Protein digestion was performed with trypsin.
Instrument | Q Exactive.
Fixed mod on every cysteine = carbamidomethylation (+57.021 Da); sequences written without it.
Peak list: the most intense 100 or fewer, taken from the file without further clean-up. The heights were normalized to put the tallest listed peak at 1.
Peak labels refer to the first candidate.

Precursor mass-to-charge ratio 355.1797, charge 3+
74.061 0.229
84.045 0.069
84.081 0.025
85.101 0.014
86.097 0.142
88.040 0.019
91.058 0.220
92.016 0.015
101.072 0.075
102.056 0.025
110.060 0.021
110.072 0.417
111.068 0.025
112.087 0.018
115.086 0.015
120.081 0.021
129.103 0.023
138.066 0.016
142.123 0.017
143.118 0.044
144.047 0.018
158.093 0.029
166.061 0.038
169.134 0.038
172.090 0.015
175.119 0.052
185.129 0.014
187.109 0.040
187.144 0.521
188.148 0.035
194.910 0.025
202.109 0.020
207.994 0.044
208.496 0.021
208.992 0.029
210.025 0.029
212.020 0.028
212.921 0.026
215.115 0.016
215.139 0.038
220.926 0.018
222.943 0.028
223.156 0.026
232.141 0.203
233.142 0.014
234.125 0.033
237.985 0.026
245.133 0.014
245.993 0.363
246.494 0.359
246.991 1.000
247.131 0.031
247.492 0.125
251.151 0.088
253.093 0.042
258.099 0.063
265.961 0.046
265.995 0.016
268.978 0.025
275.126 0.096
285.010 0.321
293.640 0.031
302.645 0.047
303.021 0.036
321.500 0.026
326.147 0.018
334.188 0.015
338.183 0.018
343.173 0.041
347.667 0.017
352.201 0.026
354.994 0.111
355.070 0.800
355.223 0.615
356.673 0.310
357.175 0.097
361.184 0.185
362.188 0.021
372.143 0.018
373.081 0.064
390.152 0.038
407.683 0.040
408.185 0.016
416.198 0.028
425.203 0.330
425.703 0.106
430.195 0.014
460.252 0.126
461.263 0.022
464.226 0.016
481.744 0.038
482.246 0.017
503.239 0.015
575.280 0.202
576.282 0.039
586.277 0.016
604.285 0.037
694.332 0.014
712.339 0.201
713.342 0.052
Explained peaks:
175.119  y(1)
232.141  y(2)
361.184  y(3)
460.252  y(4)
575.280  y(5)
712.339  y(6)
425.203  y(7)²⁺
481.744  y(8)²⁺
321.500  y(8)³⁺
215.139  b(2)
352.201  b(3)
245.133  b(4)²⁺
604.285  b(5)
302.645  b(5)²⁺
158.093  y(1)-NH3
215.115  y(2)-NH3
343.173  y(3)-H2O
172.090  y(3)-H2O²⁺
694.332  y(6)-H2O
347.667  y(6)-H2O²⁺
416.198  y(7)-H2O²⁺
334.188  b(3)-H2O
586.277  b(5)-H2O
293.640  b(5)-H2O²⁺
74.061  a(1)
187.144  a(2)
223.156  LH-CO internal
247.131  HH-CO internal
251.151  LH internal
253.093  HD internal
275.126  HH internal
390.152  HHD internal
503.239  LHHD internal
84.045  imm E-H2O
86.097  imm L/I
88.040  imm D
102.056  imm E
110.072  imm H
112.087  imm R-NH3
188.148  a(2) isotope
233.142  y(2) isotope
362.188  y(3) isotope
425.703  y(7)²⁺ isotope
482.246  y(8)²⁺ isotope
576.282  y(5) isotope
713.342  y(6) isotope
Call: TLHHDVEGR (99%)
Monoisotopic mass: 1062.5207 Da; Cleavages seen: 8 of 8